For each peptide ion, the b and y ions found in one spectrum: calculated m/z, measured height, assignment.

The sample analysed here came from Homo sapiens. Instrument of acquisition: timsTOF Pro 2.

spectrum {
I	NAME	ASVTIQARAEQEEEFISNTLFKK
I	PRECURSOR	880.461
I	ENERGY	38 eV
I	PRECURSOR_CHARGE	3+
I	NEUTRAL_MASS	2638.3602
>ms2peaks
671.372:100 b7
359.193:91 b4
707.352:65 b13^2
837.483:58 y7
1141.095:58 y19^2
985.005:57 y16^2
1191.619:43 y20^2
613.843:42 y10^2
1084.553:41 y18^2
549.321:33 y9^2
950.567:29 y8
898.510:26 b9
750.451:13 y6
}

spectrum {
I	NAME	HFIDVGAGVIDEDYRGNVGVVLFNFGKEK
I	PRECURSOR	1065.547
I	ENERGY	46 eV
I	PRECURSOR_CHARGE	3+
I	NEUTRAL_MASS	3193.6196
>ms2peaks
1237.129:100 b23^2
1150.089:79 y20^2
285.135:78 b2
1455.753:75 y27^2
399.201:68 b8^2
612.314:63 b5
869.452:63 y7
913.999:59 y16^2
398.219:55 b3
1163.595:52 b22^2
461.272:51 y4
1124.573:51 b11
1292.164:51 y24^2
797.394:40 b8
1294.151:39 b24^2
722.383:39 y6
1009.547:39 b10
513.246:37 b4
1341.698:33 y25^2
740.373:33 b7
608.340:27 y5
896.462:10 b9
}

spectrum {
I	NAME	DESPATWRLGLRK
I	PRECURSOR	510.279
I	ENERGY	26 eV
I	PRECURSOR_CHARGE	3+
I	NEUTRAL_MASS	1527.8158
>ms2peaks
642.880:100 y11^2
599.364:57 y10^2
550.838:22 y9^2
515.319:15 y8^2
332.109:14 b3
586.404:14 y5
464.796:13 y7^2
707.402:12 y12^2
303.214:11 y2
245.077:11 b2
}

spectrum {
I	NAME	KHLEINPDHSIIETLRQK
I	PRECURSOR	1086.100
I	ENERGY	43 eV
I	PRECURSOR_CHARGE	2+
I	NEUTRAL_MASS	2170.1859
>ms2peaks
947.495:100 b8
735.415:95 b6
1436.786:62 y12
1087.647:61 y9
1171.585:59 b10
621.372:14 b5
}

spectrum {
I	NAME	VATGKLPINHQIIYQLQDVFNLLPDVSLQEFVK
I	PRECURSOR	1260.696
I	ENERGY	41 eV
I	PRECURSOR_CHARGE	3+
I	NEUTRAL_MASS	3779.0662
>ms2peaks
1310.236:100 b23^2
1465.811:93 b26^2
1066.597:92 b19^2
1311.215:90 y22^2
1161.615:89 y10
522.292:87 y4
1140.131:66 b20^2
393.250:53 y3
850.467:47 y7
1274.699:47 y11
949.535:36 y8
}

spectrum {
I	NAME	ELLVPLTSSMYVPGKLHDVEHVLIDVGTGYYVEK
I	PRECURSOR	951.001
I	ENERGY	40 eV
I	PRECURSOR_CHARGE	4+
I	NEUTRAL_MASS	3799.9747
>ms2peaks
356.218:100 b3
243.134:33 b2
910.975:32 y16^2
455.286:31 b4
758.372:25 y6
916.441:24 y8
1157.608:21 y20^2
1037.018:20 y18^2
859.420:17 y7
538.287:16 y4
1234.639:14 b11
766.471:14 b7
1568.787:13 y28^2
1356.705:11 y12
1130.536:10 y10
1243.620:7 y11
}

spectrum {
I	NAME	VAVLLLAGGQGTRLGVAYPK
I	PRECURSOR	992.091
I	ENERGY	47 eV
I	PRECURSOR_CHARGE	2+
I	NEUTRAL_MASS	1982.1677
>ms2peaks
407.229:100 y3
496.349:95 b5
634.356:73 y6
383.265:63 b4
609.433:49 b6
747.440:43 y7
680.471:38 b7
270.181:34 b3
1349.826:32 b14
903.541:31 y8
922.572:29 b10
1406.848:29 b15
794.513:28 b9
1576.953:24 b17
1374.749:23 y14
1487.833:18 y15
1080.641:17 b12
1303.712:16 y13
}

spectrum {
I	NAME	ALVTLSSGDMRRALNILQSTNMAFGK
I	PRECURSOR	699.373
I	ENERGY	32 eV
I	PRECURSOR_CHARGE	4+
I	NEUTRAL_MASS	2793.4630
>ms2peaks
855.403:100 y8
983.461:96 y9
832.451:88 y15^2
548.776:88 y10^2
422.240:67 y4
906.512:67 b17^2
284.197:63 b3
1205.620:58 y22^2
768.371:56 y7
849.970:54 b16^2
1096.546:54 y10
1121.602:52 b21^2
351.203:51 y3
385.245:51 b4
1014.057:51 b19^2
667.323:40 y6
970.541:39 b18^2
1131.583:36 b11
553.280:17 y5
793.428:17 b15^2
}

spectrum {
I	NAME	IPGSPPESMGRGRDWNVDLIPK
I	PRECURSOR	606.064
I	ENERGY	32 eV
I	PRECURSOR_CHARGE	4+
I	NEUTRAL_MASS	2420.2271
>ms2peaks
976.458:100 b18^2
452.250:96 b5
896.418:92 b9
211.144:89 b2
244.166:87 y2
268.166:84 b3
765.378:84 b8
357.250:74 y3
585.361:70 y5
1033.000:65 b19^2
1034.026:64 y18^2
1166.562:59 b12
734.905:49 y12^2
985.499:49 y17^2
1106.052:47 y20^2
678.346:41 b7
984.551:33 y8
}

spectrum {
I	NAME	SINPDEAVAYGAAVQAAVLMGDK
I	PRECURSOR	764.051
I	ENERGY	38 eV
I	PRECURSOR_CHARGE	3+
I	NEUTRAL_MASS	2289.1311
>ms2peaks
804.428:100 y8
932.487:86 y9
733.391:59 y7
450.202:59 y4
319.161:56 y3
1259.590:56 b13
527.246:55 b5
466.747:53 y9^2
727.326:44 b7
826.394:44 b8
662.354:43 y6
1031.555:43 y10
1188.553:35 b12
1173.630:32 y12
782.414:29 y16^2
897.431:28 b9
1230.651:28 y13
563.286:16 y5
1060.495:13 b10
}

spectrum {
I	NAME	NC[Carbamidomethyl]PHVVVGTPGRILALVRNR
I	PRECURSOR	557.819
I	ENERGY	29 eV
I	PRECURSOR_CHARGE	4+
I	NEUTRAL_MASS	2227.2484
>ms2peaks
761.470:100 y14^2
637.825:87 b12^2
694.367:65 b13^2
544.331:62 y4
707.329:61 b6
509.193:59 b4
811.005:49 y15^2
842.969:48 b16^2
860.539:47 y16^2
711.936:35 y13^2
964.467:34 b9
970.554:31 b18^2
559.774:12 b11^2
}

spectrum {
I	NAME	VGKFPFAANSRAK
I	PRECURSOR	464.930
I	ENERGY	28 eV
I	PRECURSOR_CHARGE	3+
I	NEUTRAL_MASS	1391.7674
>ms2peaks
646.363:100 y6
575.326:90 y5
717.400:66 y7
481.264:57 y9^2
961.521:56 y9
647.357:47 y12^2
554.799:37 y10^2
432.261:36 b4
461.283:31 y4
864.469:29 y8
747.419:21 b7
618.846:19 y11^2
231.145:17 y4^2
359.204:16 y7^2
676.382:14 b6
432.738:14 y8^2
374.251:14 y3
288.167:14 y5^2
338.694:13 b6^2
323.685:13 y6^2
529.313:12 b5
588.320:10 b11^2
285.192:9 b3
466.753:9 b9^2
932.499:8 b9
818.456:7 b8
1108.590:5 y10
}